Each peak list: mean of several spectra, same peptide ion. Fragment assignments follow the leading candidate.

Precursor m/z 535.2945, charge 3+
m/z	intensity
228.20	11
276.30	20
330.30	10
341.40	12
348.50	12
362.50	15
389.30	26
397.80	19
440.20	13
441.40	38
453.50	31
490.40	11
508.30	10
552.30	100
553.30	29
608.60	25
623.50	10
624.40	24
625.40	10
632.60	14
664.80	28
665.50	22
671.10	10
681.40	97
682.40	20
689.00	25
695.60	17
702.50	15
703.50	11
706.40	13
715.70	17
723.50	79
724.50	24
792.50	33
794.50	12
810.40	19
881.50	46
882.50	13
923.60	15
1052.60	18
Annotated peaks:
- y4, 552.30
- y5, 681.40
- b7, 723.50
- y7, 881.50
- y7^2, 441.40
- b8-H2O, 792.50
- b9-H2O^2, 453.50
- y4 M+1, 553.30
- b12^2, 664.80
- y3, 389.30
- y12^2, 689.00
- b11^2, 608.60
- b6, 624.40
- b7 M+1, 724.50
- y5 M+1, 682.40
- y2, 276.30
- b8, 810.40
- y6^2, 397.80
- b10, 1052.60
- b13^2, 715.70
- b7^2, 362.50
- b9, 923.60
- y11^2, 632.60
- b13-H2O^2 or b7-NH3, 706.40
- y7 M+1, 882.50
- y6, 794.50
- y5^2 or b3, 341.40
- b2, 228.20
- y11-H2O^2, 623.50
- b6 M+1, 625.40
Assignment: LNLADPVSIEYLTR [0.99]
Mods: none | Chemical formula: C72H118N18O23 | Calculated mass: 1602.8617 Da | Explained intensity: 87% | Cleavages seen: 10 of 13 | Protein match: Probable proteasome subunit alpha type-4 (pre6, Q10329)

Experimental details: organism=Schizosaccharomyces pombe. Fragmentation used: CID. Fragment m/z values are accurate only to about 0.5.